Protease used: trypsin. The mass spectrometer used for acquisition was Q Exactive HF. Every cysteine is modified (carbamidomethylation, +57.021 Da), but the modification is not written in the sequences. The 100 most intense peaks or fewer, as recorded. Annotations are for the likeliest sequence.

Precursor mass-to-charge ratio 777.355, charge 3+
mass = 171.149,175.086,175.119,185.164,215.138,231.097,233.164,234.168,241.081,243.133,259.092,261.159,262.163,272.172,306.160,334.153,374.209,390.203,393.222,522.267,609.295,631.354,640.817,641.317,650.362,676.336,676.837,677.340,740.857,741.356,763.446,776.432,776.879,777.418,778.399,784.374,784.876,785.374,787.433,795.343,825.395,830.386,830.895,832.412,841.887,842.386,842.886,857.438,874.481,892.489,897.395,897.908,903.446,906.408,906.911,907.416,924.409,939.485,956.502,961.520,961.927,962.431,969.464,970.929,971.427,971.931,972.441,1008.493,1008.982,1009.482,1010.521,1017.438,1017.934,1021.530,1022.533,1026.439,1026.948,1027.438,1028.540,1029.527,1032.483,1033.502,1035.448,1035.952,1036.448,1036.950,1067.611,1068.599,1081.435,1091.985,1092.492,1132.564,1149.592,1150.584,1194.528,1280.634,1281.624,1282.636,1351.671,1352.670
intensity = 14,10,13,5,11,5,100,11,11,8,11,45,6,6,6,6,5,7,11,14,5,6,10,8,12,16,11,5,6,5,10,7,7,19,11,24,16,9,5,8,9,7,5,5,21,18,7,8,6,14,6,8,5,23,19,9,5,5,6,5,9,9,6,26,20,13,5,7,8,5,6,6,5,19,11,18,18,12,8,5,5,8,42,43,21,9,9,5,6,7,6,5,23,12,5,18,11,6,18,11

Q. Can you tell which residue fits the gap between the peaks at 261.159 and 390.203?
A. The spacing of 129.044 matches glutamate (E), whose residue mass is 129.043.

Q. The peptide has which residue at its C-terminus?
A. R (arginine).

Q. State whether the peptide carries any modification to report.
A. No modifications to list.

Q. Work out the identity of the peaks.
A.
175.119	y1
215.138	int(LE-CO)
231.097	int(EE-CO)
233.164	a2
234.168	a2 isotope
241.081	int(EE-H2O)
243.133	int(LE)
259.092	int(EE)
261.159	b2
262.163	b2 isotope
390.203	b3
393.222	y3
522.267	y4
640.817	y10 2+
641.317	y10 2+ isotope
650.362	y5
676.336	y11 2+
676.837	y11 2+ isotope
677.340	y11 2+ 2nd isotope
740.857	y12 2+
741.356	y12 2+ isotope
763.446	y6
784.374	y13 2+
784.876	y13 2+ isotope
785.374	y13 2+ 2nd isotope
841.887	y14 2+
842.386	y14 2+ isotope
842.886	y14 2+ 2nd isotope
874.481	y7-H2O
892.489	y7
897.395	y15-H2O 2+
906.408	y15 2+
906.911	y15 2+ isotope
907.416	y15 2+ 2nd isotope
961.927	y16-H2O 2+
962.431	y16-H2O 2+ isotope
970.929	y16 2+
971.427	y16 2+ isotope
971.931	y16 2+ 2nd isotope
972.441	y16 2+ 3rd isotope
1021.530	y8
1022.533	y8 isotope
1026.439	y17-H2O 2+
1026.948	y17-H2O 2+ isotope
1035.448	y17 2+
1035.952	y17 2+ isotope
1036.448	y17 2+ 2nd isotope
1036.950	y17 2+ 3rd isotope
1091.985	y18 2+
1092.492	y18 2+ isotope
1132.564	y9-NH3
1149.592	y9
1280.634	y10
1351.671	y11
1352.670	y11 isotope

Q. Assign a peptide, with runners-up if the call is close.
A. FLEEEDSEAMQEELKEAFR
P(correct): 0.99

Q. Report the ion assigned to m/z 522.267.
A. m/z 522.267 is assigned as y4, that is, the last 4 residues (EAFR), charge 1+.

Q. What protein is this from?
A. EF-hand domain-containing protein (100119246, A0A7M7IKZ4), residues 74 to 92.